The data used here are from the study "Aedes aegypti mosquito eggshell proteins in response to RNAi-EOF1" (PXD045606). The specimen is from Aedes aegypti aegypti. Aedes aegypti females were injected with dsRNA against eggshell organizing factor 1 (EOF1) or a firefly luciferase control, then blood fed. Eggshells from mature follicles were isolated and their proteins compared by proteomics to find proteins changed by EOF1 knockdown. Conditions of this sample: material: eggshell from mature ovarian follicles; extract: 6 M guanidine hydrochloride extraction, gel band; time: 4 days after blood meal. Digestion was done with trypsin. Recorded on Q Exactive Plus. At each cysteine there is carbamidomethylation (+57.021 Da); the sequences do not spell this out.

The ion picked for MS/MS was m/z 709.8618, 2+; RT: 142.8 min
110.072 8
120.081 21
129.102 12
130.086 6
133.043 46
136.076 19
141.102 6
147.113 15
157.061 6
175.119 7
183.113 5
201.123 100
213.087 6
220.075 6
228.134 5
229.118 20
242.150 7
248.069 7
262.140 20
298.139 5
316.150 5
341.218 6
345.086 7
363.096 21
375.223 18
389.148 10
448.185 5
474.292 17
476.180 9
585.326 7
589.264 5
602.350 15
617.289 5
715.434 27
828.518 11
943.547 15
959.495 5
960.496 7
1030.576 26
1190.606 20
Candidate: DICSDILQVLDK [0.99]
PTMs: only the fixed ones; Molecular formula: C60H103N15O22S; Theoretical neutral mass: 1417.7123 Da; Matched intensity: 82%; Taxon: Aedes aegypti; Order taken from the database: D1-I2
Marked peaks:
110.072 8 ?
120.081 21 ?
129.102 12 y1-H2O+
130.086 6 y1-NH3+
133.043 46 imm. C(cam)
136.076 19 ?
141.102 6 ?
147.113 15 y1+
157.061 6 ?
175.119 7 ?
183.113 5 ?
201.123 100 a2+
213.087 6 ?
220.075 6 internal CS-CO
228.134 5 internal QV
229.118 20 b2+
242.150 7 internal LQ
248.069 7 internal CS
262.140 20 y2+
298.139 5 internal SDI-H2O
316.150 5 internal SDI
341.218 6 internal LQV
345.086 7 internal CSD-H2O
363.096 21 internal CSD
375.223 18 y3+
389.148 10 b3+
448.185 5 a4+
474.292 17 y4+
476.180 9 b4+
585.326 7 y5-NH3+
589.264 5 ?
602.350 15 y5+
617.289 5 ?
715.434 27 y6+
828.518 11 y7+
943.547 15 y8+
959.495 5 ?
960.496 7 ?
1030.576 26 y9+
1190.606 20 y10+